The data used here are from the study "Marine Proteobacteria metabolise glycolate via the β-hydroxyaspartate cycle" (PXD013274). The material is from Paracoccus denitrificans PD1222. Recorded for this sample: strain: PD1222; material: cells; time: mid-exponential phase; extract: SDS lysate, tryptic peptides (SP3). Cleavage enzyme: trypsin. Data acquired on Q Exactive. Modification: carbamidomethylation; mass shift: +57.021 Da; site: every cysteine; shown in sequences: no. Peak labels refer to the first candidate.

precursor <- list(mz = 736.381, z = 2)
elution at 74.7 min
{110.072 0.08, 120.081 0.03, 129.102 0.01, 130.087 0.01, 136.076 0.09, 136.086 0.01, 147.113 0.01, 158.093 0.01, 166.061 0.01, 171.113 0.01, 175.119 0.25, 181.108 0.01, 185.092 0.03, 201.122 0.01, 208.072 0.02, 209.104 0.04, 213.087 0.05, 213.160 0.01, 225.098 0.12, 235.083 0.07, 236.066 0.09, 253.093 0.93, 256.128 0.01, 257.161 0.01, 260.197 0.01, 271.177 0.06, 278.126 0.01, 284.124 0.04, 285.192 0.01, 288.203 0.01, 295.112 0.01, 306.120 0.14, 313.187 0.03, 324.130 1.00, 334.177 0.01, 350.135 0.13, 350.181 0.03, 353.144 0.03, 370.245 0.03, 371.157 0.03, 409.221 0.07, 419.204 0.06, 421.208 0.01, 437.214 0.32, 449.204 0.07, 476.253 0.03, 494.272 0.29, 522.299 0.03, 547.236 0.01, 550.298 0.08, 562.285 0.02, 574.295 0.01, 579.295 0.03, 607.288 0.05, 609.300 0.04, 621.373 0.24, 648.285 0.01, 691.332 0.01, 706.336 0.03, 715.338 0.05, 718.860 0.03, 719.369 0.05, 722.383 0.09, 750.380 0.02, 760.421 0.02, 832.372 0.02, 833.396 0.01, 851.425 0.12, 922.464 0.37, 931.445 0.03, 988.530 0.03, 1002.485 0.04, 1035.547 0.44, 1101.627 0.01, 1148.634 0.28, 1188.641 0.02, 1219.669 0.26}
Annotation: 175.12 y1+ +R; 494.27 y4+ +GYV; 609.30 y5+ +D; 722.38 y6+ +I; 851.43 y7+ +E; 922.46 y8+ +A; 1035.55 y9+ +I; 1148.63 y10+ +I; 1219.67 y11+ +A; 253.09 b2+ +DH; 324.13 b3+ +A; 437.21 b4+ +I; 550.30 b5+ +I; 750.38 b7+ +AE; 158.09 y1-NH3+; 257.16 y2-NH3+; 235.08 b2-H2O+; 306.12 b3-H2O+; 419.20 b4-H2O+; 225.10 a2+; 409.22 a4+; 181.11 int HA-CO; 209.10 int HA; 449.20 int IDGY; 110.07 imm(H); 136.08 imm(Y)
Peptide candidates:
1. DHAIIAEIDGYVR [0.99]
PTMs: none
Formula: C65H102N18O21
Monoisotopic mass: 1470.7467 Da
Explained intensity: 77%
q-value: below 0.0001
Precursor neutral mass: 1470.747 Da
Stretches of unproven order: D1-H2, G10-V12